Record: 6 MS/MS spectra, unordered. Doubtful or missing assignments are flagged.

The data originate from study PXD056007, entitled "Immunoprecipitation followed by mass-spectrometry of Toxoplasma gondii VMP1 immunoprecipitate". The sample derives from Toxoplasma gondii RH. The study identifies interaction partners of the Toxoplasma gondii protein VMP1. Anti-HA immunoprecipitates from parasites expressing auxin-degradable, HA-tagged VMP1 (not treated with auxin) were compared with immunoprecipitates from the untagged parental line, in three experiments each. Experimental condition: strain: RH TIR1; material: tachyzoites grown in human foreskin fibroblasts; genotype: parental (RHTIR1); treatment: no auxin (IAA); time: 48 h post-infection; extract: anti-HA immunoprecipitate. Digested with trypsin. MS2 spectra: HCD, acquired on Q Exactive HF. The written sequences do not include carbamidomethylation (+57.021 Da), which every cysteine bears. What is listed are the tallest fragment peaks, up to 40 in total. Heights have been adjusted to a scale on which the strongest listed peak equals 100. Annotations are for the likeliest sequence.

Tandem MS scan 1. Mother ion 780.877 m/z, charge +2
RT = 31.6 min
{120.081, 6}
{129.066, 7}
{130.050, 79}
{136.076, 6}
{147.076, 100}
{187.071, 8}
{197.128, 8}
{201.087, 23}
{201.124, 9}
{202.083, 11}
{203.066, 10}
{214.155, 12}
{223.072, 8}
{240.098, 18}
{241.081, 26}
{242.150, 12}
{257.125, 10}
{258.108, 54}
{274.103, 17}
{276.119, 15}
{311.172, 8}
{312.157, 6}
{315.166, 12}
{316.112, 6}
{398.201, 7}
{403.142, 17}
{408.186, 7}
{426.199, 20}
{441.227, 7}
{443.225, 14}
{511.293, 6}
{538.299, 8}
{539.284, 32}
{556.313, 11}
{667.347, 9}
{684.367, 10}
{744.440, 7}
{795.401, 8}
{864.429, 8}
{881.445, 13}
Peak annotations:
147.08	y1
276.12	y2
242.15	b2
443.23	b4
556.31	b5
684.37	b6
129.07	y1-H2O
130.05	y1-NH3
258.11	y2-H2O
311.17	b3-H2O
312.16	b3-NH3
426.20	b4-NH3
538.30	b5-H2O
539.28	b5-NH3
667.35	b6-NH3
795.40	b7-NH3
881.45	b8-H2O
214.16	a2
187.07	int. DA
201.09	int. AE
201.12	int. IS
202.08	int. SN
203.07	int. SD
257.13	int. QQ
274.10	int. SDA
315.17	int. ISN
316.11	int. DAE
Best candidate: QISNLQQSISDAEQ (90%)

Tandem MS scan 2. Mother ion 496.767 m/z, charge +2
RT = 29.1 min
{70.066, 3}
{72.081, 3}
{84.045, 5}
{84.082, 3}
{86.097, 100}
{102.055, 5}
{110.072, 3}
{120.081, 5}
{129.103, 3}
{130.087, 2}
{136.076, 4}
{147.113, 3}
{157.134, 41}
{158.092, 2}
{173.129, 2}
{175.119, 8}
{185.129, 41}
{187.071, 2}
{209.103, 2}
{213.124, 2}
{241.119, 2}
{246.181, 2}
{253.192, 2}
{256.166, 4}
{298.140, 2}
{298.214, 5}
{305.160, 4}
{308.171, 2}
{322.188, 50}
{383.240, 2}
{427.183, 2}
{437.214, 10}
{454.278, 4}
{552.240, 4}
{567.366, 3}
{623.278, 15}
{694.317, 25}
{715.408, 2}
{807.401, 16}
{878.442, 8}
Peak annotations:
147.11	y1
552.24	y4
623.28	y5
694.32	y6
807.40	y7
878.44	y8
185.13	b2
298.21	b3
129.10	y1-H2O
130.09	y1-NH3
157.13	a2
84.05	imm E-H2O
84.08	imm K-NH3
86.10	imm L/I
102.06	imm E
Best candidate: LALAAEEM[Oxidation]K with an M+1 precursor (90%)

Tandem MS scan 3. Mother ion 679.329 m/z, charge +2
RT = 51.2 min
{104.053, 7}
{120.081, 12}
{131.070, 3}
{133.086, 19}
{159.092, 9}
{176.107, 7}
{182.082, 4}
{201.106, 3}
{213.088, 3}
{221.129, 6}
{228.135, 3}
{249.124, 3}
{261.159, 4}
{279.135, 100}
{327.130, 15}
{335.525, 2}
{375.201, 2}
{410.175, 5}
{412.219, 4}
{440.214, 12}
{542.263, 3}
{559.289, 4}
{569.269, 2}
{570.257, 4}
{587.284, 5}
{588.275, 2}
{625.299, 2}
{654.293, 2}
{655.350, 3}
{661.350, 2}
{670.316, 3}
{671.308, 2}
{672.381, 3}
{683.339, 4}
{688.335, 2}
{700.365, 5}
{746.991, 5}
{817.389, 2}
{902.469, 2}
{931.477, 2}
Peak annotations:
182.08	y1
279.14	y2
410.18	y3
249.12	b2
688.34	b6
671.31	b6-NH3
817.39	b7-H2O
221.13	a2
213.09	int. PD
228.14	int. NL
261.16	int. LF
327.13	int. PDN
375.20	int. NLF
440.21	int. PDNL
587.28	int. PDNLF
700.37	int. PDNLFL
104.05	imm M
120.08	imm F
Best candidate: FTPDNLFLMPY (99%)

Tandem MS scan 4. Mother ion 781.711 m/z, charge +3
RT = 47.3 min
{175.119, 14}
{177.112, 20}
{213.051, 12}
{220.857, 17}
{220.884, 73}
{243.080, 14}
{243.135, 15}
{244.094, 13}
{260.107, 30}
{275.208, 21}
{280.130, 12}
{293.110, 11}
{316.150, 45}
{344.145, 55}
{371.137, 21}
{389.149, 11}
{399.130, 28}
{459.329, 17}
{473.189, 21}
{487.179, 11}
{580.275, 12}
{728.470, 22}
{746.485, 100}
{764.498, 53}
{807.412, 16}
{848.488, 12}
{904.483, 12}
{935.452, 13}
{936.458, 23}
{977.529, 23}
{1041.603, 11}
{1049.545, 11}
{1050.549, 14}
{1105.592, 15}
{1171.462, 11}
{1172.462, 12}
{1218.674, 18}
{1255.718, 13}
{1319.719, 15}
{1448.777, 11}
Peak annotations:
275.21	y2
459.33	y4
848.49	y7
977.53	y8
1105.59	y9
1218.67	y10
1319.72	y11
1448.78	y12
344.15	b3
473.19	b4
1255.72	y11-CH4SO
213.05	b2-H2O
316.15	a3
371.14	int. EMQ-H2O
389.15	int. EMQ
Best candidate: [Formyl]-SDLEMQYETLQEELM[Oxidation]ALKK (85%); alternatively S[Formyl]DLEMQYETLQEELM[Oxidation]ALKK (5%)

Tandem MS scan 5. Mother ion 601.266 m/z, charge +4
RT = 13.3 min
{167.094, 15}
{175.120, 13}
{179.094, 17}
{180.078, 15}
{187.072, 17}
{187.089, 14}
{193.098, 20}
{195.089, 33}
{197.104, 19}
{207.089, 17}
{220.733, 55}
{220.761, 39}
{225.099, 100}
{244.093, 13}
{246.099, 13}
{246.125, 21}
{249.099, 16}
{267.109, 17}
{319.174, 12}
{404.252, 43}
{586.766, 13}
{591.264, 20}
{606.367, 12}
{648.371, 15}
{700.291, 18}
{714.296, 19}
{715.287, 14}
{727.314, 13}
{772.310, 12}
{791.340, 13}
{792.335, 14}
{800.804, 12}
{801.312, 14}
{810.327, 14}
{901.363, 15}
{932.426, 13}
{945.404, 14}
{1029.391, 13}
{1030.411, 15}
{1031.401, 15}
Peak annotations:
404.25	y4
225.10	b2
714.30	b6
1029.39	b9
207.09	b2-H2O
197.10	a2
Best candidate: HSSWSEGEEHGYSSGHSRGTVK with an M+1 precursor (30%)

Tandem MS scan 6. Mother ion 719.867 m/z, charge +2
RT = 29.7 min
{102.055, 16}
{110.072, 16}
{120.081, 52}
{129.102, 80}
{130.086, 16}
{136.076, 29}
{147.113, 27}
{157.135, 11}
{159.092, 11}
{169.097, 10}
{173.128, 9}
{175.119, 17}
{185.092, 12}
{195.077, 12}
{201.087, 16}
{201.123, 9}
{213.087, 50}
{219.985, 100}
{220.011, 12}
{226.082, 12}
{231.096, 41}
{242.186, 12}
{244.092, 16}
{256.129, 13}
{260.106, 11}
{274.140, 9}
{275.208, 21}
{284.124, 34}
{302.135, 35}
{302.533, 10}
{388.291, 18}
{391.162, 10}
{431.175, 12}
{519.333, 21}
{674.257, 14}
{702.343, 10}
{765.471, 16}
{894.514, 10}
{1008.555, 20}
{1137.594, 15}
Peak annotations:
147.11	y1
275.21	y2
388.29	y3
519.33	y4
765.47	y6
894.51	y7
1008.56	y8
1137.59	y9
231.10	b2
302.14	b3
431.18	b4
674.26	b6
129.10	y1-H2O
130.09	y1-NH3
213.09	b2-H2O
284.12	b3-H2O
102.06	a1
274.14	a3
201.09	int. AE
226.08	int. EN-H2O
242.19	int. LK
244.09	int. EN
391.16	int. NEF
120.08	imm F
Best candidate: [Formyl]-TTAENEFVMLKK (75%); alternatively TT[Formyl]AENEFVMLKK (10%)